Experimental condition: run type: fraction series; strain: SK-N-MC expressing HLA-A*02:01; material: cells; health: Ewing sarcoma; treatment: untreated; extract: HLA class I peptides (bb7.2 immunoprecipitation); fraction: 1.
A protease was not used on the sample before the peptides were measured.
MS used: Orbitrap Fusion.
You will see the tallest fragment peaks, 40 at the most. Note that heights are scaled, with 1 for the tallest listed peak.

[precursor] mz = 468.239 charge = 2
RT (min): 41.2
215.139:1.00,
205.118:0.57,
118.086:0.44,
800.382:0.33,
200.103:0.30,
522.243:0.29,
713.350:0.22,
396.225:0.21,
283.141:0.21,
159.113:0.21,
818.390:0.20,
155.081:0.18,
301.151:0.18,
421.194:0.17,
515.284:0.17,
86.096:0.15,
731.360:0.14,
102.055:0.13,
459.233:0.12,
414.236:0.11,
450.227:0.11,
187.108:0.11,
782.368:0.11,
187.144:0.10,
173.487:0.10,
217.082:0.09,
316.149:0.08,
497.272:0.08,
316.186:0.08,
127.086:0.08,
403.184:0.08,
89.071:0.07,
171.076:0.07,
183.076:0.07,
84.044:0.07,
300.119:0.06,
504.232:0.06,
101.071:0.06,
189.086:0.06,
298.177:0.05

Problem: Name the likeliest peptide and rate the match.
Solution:
1) AQTITSESV - 99%

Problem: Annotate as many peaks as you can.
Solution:
m/z 215.139: int TI
m/z 205.118: y2
m/z 118.086: y1
m/z 800.382: b8-18
m/z 200.103: b2
m/z 522.243: y5
m/z 713.350: b7-18
m/z 396.225: b4-18
m/z 283.141: b3-18
m/z 818.390: b8
m/z 301.151: b3
m/z 421.194: y4
m/z 515.284: b5
m/z 86.096: imm L/I
m/z 731.360: b7
m/z 102.055: imm E
m/z 459.233: precursor-18^2
m/z 414.236: b4
m/z 187.108: y2-18
m/z 187.144: int TI-28
m/z 217.082: int SE
m/z 316.149: y3-18
m/z 497.272: b5-18
m/z 316.186: int TIT
m/z 403.184: y4-18
m/z 171.076: int TS-18
m/z 183.076: b2-17
m/z 84.044: imm E-18
m/z 504.232: y5-18
m/z 101.071: imm Q
m/z 189.086: int TS
m/z 298.177: int TIT-18

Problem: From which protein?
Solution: Band 4.1-like protein 2 (EPB41L2, O43491), residues 925 to 933.